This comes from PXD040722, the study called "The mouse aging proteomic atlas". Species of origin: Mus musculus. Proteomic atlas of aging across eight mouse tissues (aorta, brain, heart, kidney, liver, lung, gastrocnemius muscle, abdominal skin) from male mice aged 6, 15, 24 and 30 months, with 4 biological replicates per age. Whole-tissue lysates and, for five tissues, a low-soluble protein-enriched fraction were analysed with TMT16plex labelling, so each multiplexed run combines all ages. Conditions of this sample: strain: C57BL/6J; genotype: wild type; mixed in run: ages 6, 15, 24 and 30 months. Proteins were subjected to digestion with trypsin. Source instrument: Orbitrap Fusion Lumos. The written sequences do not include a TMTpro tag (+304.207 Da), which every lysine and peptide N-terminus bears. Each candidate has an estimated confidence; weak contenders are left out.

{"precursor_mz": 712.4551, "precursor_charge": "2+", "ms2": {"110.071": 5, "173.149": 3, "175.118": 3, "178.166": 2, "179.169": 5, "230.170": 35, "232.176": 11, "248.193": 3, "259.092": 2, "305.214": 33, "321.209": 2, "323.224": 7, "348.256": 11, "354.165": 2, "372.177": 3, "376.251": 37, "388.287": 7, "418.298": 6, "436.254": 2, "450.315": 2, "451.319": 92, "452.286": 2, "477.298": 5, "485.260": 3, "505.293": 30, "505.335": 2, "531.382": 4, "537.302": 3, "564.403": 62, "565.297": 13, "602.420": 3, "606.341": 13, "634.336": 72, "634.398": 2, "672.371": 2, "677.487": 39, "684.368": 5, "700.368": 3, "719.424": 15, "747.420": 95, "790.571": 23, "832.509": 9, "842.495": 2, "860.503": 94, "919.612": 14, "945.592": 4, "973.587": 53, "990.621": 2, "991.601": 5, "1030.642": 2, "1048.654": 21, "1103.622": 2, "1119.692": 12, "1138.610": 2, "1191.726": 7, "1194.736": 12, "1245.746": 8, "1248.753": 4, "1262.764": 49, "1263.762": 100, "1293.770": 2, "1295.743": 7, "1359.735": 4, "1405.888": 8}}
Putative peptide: AEELLLK (moderate) / AEELILK (very weak)
The sequence fits with Ile and with Leu.
Precursor neutral mass: 1422.896 Da
Ion assignments (best match): 451.319 y1+ | 564.403 y2+ | 677.487 y3+ | 790.571 y4+ | 919.612 y5+ | 1048.654 y6+ | 376.251 b1+ | 505.293 b2+ | 634.336 b3+ | 747.420 b4+ | 860.503 b5+ | 973.587 b6+ | 1030.642 y6-H2O+ | 842.495 b5-H2O+ | 348.256 a1+ | 477.298 a2+ | 606.341 a3+ | 719.424 a4+ | 832.509 a5+ | 945.592 a6+ | 259.092 internal EE | 354.165 internal EEL-H2O | 372.177 internal EEL | 485.260 internal EELL | 305.214 tag ion